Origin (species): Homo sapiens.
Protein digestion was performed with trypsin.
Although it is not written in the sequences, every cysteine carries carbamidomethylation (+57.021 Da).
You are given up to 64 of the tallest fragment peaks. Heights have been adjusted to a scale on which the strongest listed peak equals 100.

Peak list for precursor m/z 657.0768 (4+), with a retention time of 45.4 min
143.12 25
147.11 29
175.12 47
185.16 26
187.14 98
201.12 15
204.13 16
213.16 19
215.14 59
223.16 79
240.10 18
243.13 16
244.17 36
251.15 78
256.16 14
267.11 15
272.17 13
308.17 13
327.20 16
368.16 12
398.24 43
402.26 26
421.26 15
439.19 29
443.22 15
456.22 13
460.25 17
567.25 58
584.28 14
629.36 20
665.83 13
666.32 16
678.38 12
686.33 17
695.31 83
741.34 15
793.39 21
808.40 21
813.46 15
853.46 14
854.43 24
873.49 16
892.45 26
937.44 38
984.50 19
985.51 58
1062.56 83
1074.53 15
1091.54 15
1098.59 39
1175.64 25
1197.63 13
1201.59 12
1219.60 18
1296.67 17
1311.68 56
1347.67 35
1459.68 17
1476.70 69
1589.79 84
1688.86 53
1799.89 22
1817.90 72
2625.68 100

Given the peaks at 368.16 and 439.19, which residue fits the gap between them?
Between the peaks lies a gap of 71.03, matching alanine (A), for which the residue mass is 71.04.

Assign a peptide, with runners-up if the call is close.
HETAQQLEVLEQQSTSLGQ(deam)DARR
Est. probability: 85%

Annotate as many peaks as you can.
175.12 (y_1 +R), 1091.54 (y_10), 1219.60 (y_11 +Q), 1347.67 (y_12 +Q), 1476.70 (y_13 +E), 1589.79 (y_14 +L), 1688.86 (y_15 +V), 1817.90 (y_16 +E), 267.11 (b_2 +HE), 368.16 (b_3 +T), 439.19 (b_4 +A), 567.25 (b_5 +Q), 695.31 (b_6 +Q), 808.40 (b_7 +L), 937.44 (b_8 +E), 686.33 (y_6-NH3), 1074.53 (y_10-NH3), 1201.59 (y_11-H2O), 665.83 (y_12-NH3++), 1459.68 (y_13-NH3), 1799.89 (y_16-H2O)